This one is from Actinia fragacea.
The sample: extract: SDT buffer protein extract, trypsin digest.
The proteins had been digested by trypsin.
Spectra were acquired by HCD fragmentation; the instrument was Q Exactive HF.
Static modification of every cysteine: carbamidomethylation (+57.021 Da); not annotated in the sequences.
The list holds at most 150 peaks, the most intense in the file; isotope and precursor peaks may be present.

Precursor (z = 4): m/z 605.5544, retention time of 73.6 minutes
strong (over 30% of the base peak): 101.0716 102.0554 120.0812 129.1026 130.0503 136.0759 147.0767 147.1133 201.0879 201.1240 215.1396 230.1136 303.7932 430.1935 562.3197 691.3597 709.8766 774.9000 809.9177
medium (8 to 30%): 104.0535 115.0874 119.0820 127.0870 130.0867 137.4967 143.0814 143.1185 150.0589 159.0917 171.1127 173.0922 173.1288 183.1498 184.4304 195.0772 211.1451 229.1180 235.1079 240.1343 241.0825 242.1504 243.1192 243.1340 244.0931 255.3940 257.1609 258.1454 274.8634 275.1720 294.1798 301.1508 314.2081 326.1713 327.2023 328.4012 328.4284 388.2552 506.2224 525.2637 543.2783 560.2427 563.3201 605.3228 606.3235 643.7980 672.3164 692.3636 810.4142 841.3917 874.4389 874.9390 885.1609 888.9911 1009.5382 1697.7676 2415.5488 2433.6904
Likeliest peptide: no peptide assigned
Neutral mass: 2418.188 Da